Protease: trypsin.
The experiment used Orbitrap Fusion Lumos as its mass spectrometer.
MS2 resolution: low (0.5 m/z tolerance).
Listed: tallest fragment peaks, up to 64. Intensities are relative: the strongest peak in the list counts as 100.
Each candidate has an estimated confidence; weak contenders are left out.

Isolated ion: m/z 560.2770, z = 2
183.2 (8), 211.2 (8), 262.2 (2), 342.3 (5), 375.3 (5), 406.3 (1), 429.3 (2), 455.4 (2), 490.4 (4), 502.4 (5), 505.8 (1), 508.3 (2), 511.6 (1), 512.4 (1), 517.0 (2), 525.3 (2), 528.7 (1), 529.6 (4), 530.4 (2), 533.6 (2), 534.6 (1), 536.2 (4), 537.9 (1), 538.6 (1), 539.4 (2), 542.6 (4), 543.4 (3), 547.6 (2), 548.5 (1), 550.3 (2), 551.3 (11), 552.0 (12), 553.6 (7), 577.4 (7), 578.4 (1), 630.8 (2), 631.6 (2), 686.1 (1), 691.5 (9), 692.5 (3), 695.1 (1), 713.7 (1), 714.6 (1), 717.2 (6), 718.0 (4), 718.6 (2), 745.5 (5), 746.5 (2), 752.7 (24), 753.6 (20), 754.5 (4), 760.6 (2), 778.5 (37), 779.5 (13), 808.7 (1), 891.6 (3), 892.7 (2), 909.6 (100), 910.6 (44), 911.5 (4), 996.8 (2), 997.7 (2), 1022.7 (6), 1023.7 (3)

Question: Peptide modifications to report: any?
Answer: No reportable modification.

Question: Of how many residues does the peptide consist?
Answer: 10 residues in total.

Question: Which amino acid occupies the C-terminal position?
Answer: Arginine, i.e. R.

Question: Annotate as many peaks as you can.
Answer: 375.3 = y3, 490.4 = y4, 577.4 = y5, 691.5 = y6, 778.5 = y7, 909.6 = y8, 455.4 = y8^2+, 1022.7 = y9, 211.2 = b2, 342.3 = b3, 745.5 = b7, 891.6 = y8-H2O, 525.3 = b5-H2O, 183.2 = a2, 551.3 = prec-H2O^2+, 578.4 = y5 iso1, 692.5 = y6 iso1, 746.5 = b7 iso1, 779.5 = y7 iso1, 892.7 = y8-H2O iso1, 910.6 = y8 iso1, 1023.7 = y9 iso1

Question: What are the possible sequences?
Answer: PIMSNSDLSR
Certainty: secure